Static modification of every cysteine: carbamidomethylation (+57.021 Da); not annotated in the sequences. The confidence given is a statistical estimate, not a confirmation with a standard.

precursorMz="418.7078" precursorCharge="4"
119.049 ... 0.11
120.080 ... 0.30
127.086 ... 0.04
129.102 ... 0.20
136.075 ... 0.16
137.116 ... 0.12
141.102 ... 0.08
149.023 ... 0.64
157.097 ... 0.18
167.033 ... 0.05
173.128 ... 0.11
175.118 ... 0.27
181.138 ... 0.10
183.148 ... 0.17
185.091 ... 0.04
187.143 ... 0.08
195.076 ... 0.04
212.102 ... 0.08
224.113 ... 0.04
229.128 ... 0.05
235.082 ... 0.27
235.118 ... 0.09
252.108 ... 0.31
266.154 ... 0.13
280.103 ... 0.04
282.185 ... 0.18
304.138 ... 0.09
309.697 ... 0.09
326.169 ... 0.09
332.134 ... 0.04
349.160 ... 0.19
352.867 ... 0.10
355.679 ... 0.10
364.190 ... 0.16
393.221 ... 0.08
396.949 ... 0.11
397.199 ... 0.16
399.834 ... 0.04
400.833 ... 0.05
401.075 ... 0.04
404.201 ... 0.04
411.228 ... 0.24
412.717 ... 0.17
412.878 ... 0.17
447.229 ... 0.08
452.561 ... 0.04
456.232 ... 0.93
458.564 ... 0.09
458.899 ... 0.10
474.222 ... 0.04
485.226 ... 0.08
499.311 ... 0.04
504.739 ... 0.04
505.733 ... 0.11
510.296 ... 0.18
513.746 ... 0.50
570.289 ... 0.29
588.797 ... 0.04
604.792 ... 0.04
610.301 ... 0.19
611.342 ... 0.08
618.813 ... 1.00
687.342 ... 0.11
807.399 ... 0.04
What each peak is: 157.097 [a2] | 175.118 [y1] | 185.091 [b2] | 212.102 [int PN] | 224.113 [int NH-CO] | 235.118 [int HP] | 252.108 [int NH] | 326.169 [int PLD] | 349.160 [int PNH] | 355.679 [y5-NH3++] | 364.190 [y5++] | 396.949 [y13++++] | 397.199 [y13++++ isotope] | 404.201 [y6-NH3++] | 412.717 [y6++] | 412.878 [y10+++] | 447.229 [y7-H2O++] | 456.232 [y7++] | 458.564 [y11+++] | 458.899 [y11+++ isotope] | 474.222 [y3-NH3] | 504.739 [y8-H2O++] | 513.746 [y8++] | 570.289 [y9++] | 610.301 [y10-NH3++] | 618.813 [y10++] | 687.342 [y11++] | 807.399 [y6-NH3]
Peptide call: SPNHPLDSPHVCRR
Chance of being right: 99%
Other possibilities: none
Precursor mass error: -2.3 ppm
Explained intensity: 57%
Source protein: Laminin subunit alpha-5 (LAMA5, O15230)
Protein's organism: Homo sapiens

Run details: Taxon: Homo sapiens. Experimental condition: strain: MDA-MB-231; material: conditioned medium (secretome); method: SILAC, Q Exactive. The proteins had been digested by trypsin. Which fragmentation method? HCD.